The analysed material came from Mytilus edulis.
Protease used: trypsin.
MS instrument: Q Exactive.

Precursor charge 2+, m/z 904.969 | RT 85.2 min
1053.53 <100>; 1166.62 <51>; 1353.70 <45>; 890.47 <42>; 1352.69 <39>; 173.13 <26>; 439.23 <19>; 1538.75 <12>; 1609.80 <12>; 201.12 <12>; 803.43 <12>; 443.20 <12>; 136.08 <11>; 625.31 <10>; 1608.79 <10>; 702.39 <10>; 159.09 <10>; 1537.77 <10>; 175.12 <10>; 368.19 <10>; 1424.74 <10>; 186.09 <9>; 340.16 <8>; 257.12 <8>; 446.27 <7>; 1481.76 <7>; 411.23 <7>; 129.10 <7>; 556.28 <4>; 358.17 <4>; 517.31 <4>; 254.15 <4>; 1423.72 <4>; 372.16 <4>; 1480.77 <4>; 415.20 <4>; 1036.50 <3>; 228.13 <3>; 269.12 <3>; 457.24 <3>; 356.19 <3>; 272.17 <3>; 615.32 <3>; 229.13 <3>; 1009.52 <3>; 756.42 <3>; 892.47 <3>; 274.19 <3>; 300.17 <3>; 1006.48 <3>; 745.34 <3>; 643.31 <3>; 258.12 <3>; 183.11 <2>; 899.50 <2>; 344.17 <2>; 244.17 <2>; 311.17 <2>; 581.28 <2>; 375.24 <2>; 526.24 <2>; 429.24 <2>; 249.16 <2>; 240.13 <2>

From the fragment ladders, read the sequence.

The precursor is at m/z 904.969, its charge is 2+, and its neutral mass is 1807.923 Da.

y-ion series, C-terminus onward, starting at 19.018 (water plus a proton):
y1 175.12: +156.10 = R
y2 274.19: +99.07 = V
y3 375.24: +101.05 = T
y4 446.27: +71.03 = A
y5 517.31: +71.04 = A
y7 702.39: +185.08 = maybe A + N, or G + Q; order not shown
y8 803.43: +101.04 = T
y9 890.47: +87.04 = S
y10 1053.53: +163.06 = Y
y11 1166.62: +113.09 = L/I
y12 1352.69: +186.07 = W
y13 1423.72: +71.03 = A
y? 1537.77: +114.05 = tentatively N, or G + G
y? 1608.79: +71.02 = A
Remainder from the last y ion to MH+: 200.14 = a gap that this step does not resolve

The b series is read from the N-terminus and starts from a proton (1.007):
b2 201.12: +200.11 = maybe L/I + S, or T + V; order not shown
b? 457.24: +256.12 = tentatively Q + Q
b? 643.31: +186.07 = W

The steps fix <200.11>A<114.05>AWLYST<185.08>AATVR, where a mass stands for residues that they leave open. Read L as L or I.

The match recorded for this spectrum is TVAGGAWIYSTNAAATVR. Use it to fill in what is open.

TV weighs 200.116, for the gap of 200.11.
GG weighs 114.043, for the gap of 114.05.
NA weighs 185.080, for the gap of 185.08.
The whole peptide comes to 1807.922 Da, against 1807.923 measured.

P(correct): 0.99
What each peak is:
175.12: y1 +R
274.19: y2 +V
375.24: y3 +T
446.27: y4 +A
517.31: y5 +A
702.39: y7 +NA
803.43: y8 +T
890.47: y9 +S
1053.53: y10 +Y
1166.62: y11 +I
1352.69: y12 +W
1423.72: y13 +A
1480.77: y14 +G
1537.77: y15 +G
1608.79: y16 +A
201.12: b2 +TV
457.24: b6
643.31: b7 +W
429.24: y4-NH3
1036.50: y10-NH3
183.11: b2-H2O
254.15: b3-H2O
311.17: b4-H2O
368.19: b5-H2O
439.23: b6-H2O
625.31: b7-H2O
173.13: a2
244.17: a3
615.32: a7
186.09: int NA
228.13: int VAG
257.12: int NAA
258.12: int AW
300.17: int WI
358.17: int TNAA
372.16: int GGAW
136.08: Y immonium
159.09: W immonium
1353.70: y12 iso1
1609.80: y16 iso1